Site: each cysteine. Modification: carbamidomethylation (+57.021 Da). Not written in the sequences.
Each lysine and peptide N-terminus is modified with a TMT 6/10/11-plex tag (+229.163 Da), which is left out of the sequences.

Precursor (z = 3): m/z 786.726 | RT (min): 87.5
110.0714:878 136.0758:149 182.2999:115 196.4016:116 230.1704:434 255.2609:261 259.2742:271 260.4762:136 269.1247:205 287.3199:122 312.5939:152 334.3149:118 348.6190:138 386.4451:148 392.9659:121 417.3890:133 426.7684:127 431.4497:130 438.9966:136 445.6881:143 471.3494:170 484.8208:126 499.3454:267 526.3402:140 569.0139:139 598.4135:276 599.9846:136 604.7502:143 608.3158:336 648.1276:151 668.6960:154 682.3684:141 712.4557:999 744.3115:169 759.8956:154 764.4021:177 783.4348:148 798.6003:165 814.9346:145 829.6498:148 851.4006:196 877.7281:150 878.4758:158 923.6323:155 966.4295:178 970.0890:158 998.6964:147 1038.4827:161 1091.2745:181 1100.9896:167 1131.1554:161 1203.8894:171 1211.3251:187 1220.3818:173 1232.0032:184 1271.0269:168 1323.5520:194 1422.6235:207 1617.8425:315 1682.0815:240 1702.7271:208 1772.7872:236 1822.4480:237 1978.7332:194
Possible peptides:
  LGVVNHSVDQNDAGDAAYQR 0.90
Mods: only the fixed ones | Calculated mass: 2357.1563 Da | Explained intensity: 33% | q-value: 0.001 | Observed mass: 2357.156 Da | Order not shown by the fragments: L1-V3, H6-S7, D9-N11, A13-D15, A16-R20
Assignments:
110.0714: H immonium
136.0758: Y immonium
230.1704: whole tag
471.3494: a3
499.3454: b3
598.4135: b4
608.3158: y5
712.4557: b5
851.4006: y8
966.4295: y9
1323.5520: y12
1422.6235: y13

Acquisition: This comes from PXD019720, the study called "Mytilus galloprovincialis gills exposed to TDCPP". Species: Mytilus galloprovincialis. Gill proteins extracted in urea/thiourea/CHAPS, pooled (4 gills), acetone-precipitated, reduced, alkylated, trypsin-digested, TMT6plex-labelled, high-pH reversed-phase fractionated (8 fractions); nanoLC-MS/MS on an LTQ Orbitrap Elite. Experimental condition: run type: fraction series; material: gills; mixed conditions: control, solvent control (acetone) and TDCPP 10 µg/L at 7 and 28 days; extract: high pH reversed-phase peptide fraction; fraction: fraction 2. Digestion: trypsin. The instrument in this experiment was LTQ Orbitrap Elite.